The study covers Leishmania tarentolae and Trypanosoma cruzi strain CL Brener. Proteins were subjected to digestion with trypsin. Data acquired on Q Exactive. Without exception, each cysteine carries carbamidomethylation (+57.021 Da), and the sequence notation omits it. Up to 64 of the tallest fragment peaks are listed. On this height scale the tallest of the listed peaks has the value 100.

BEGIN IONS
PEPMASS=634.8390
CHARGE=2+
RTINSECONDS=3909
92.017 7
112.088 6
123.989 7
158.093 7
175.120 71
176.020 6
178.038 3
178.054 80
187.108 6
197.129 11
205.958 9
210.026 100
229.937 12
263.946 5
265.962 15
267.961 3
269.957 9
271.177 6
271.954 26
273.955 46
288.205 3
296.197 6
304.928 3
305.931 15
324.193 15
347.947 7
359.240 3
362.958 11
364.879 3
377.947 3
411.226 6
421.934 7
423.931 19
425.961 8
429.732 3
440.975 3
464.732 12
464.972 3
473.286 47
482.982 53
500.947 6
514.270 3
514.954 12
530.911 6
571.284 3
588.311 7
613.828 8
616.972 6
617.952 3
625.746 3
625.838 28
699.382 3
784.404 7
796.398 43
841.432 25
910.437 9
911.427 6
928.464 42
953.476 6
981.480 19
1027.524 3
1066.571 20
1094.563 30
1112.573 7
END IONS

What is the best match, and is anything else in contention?
1. (pyro)-QIVSGGRDNALR [0.99]

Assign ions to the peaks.
112.088 = immonium R-NH3 | 158.093 = y1-NH3 | 175.120 = y1 | 187.108 = int. VS | 197.129 = a2 | 271.177 = y2-NH3 | 288.205 = y2 | 296.197 = a3 | 324.193 = b3 | 359.240 = y3 | 411.226 = b4 | 429.732 = y8²⁺ | 464.732 = y9-NH3²⁺ | 473.286 = y4 | 514.270 = y10-NH3²⁺ | 571.284 = y5-NH3 | 588.311 = y5 | 625.838 = precursor-H2O²⁺ | 784.404 = y7-NH3 | 796.398 = b8 | 841.432 = y8-NH3 | 910.437 = b9 | 928.464 = y9-NH3 | 981.480 = b10 | 1027.524 = y10-NH3 | 1066.571 = a11 | 1094.563 = b11

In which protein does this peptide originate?
Activated protein kinase C receptor homolog (Tc00.1047053511211.120, Q4DTN2, Trypanosoma cruzi), residues 123 to 134.